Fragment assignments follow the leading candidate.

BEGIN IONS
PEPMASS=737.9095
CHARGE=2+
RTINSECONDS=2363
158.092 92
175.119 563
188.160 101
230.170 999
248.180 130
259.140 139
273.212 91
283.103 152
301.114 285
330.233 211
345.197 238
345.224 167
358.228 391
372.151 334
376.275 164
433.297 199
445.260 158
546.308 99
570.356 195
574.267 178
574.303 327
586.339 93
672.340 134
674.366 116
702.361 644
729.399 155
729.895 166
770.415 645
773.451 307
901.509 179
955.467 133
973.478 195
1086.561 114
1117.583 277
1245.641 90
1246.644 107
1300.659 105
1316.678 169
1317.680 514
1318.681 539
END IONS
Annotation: 158.092 = y1-NH3, 175.119 = y1, 230.170 = cleaved tag, 259.140 = y2-NH3, 330.233 = a1, 358.228 = b1, 445.260 = b2, 546.308 = a3, 574.303 = b3, 674.366 = a4, 702.361 = b4, 729.399 = precursor-NH3(2+), 729.895 = precursor-NH3(2+)+i, 773.451 = y7, 901.509 = y8, 955.467 = b7-H2O, 973.478 = b7, 1086.561 = b8, 1117.583 = y10
Leading candidate: [TMT6plex]-QSEQPSSLLTR
Confidence: confident, 99%
Other contenders: none in contention
Calculated mass: 1473.7990 Da; Error: +3.7 ppm; Share of listed intensity explained: 53%; From protein: Protein brunelleschi (brun, Q9VIL0); Organism: Drosophila melanogaster; Stretches of unproven order: P5-S7, L9-T10

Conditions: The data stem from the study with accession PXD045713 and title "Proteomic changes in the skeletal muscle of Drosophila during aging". Taxonomy: Drosophila melanogaster. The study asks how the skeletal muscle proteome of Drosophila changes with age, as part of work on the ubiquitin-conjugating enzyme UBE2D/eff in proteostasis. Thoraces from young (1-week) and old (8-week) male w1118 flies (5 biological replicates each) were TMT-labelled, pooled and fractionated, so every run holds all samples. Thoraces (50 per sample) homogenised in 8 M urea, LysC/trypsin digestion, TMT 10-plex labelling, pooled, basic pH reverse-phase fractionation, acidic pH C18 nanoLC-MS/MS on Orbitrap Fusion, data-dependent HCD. Conditions of this sample: run type: fraction series; strain: w1118; material: thorax (skeletal muscle), male; mixed conditions: age 1 week and 8 weeks; fraction: 9. Digest: trypsin. These are HCD spectra acquired on Orbitrap Fusion.